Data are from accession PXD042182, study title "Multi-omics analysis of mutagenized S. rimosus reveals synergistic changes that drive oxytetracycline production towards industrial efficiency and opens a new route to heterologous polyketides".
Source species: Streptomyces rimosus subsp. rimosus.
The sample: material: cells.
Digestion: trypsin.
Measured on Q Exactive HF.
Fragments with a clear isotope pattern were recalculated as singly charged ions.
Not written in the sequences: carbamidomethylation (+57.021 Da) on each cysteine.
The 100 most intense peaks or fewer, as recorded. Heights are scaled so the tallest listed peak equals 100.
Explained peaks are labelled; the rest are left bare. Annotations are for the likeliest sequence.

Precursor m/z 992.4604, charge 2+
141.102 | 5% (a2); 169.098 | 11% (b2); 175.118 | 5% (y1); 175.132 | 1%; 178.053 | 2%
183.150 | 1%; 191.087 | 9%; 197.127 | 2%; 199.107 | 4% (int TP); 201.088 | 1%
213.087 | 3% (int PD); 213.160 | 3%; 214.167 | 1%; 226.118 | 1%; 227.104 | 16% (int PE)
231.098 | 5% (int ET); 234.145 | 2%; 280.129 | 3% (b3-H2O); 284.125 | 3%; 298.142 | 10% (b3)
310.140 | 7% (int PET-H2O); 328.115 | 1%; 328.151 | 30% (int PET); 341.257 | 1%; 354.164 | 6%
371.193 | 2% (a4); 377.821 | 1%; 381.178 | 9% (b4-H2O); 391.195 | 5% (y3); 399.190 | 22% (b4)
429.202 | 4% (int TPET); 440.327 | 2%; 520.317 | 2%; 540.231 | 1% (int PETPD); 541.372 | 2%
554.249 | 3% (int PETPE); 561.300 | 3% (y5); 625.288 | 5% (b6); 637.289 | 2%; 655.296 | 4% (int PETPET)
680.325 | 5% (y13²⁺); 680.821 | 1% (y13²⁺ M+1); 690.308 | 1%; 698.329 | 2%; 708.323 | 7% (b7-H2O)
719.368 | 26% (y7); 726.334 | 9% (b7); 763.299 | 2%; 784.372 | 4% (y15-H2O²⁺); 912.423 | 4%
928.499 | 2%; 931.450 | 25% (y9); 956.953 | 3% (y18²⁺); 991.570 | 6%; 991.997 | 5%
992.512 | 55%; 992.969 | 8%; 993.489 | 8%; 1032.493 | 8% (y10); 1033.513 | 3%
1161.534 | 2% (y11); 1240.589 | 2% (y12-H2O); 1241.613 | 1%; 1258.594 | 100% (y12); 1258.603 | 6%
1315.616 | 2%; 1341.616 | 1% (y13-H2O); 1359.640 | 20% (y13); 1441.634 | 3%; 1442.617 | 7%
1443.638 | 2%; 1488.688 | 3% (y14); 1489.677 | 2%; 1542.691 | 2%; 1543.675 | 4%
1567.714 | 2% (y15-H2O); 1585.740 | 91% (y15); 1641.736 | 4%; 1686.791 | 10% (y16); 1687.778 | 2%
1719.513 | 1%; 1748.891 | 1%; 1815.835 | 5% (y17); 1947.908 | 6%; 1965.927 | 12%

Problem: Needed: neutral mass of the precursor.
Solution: M = (m/z − 1.00728) × 2 = 1982.906 Da.

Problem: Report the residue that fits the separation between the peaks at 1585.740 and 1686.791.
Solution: Subtraction gives 101.051, which matches the residue mass of threonine (T) (101.048).

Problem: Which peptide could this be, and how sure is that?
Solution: APETPETPETPDGTAVSER 99%

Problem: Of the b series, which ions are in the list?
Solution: b2, b3, b4, b6 and b7.

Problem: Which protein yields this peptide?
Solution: histidine kinase (mtrB2, A0ABY3YZU5), residues 597 to 615.